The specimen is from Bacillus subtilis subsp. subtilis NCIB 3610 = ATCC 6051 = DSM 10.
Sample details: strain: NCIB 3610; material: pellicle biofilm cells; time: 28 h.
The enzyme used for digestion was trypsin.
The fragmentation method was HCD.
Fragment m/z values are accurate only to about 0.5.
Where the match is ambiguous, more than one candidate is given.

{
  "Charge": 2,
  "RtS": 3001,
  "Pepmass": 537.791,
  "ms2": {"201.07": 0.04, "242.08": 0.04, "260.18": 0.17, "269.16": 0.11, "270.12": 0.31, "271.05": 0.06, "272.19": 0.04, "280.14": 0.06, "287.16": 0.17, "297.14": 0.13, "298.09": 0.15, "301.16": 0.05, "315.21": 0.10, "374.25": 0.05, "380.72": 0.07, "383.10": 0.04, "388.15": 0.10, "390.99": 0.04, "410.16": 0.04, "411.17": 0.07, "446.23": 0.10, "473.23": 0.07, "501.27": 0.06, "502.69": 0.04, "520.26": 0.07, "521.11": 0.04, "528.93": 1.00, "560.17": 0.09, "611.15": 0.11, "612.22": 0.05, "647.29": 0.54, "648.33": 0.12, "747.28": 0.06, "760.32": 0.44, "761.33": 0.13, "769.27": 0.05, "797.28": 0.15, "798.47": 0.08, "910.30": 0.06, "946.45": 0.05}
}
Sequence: QWLSNWLK
P(correct): 0.99
Bond coverage: 6 of 7
Order not shown by the fragments: L7-K8
Assigned peaks: 242.08 y2-H2O, 260.18 y2, 287.16 a2, 297.14 b2-H2O, 298.09 b2-NH3, 315.21 b2 or y5-H2O 2+, 380.72 y6 2+, 410.16 b3-H2O, 411.17 b3-NH3, 446.23 y3, 528.93 prec-H2O 2+, 560.17 y4, 611.15 b5-H2O, 647.29 y5, 648.33 y5 isotope, 760.32 y6, 761.33 y6 isotope, 797.28 b6-H2O, 798.47 b6-H2O isotope, 946.45 y7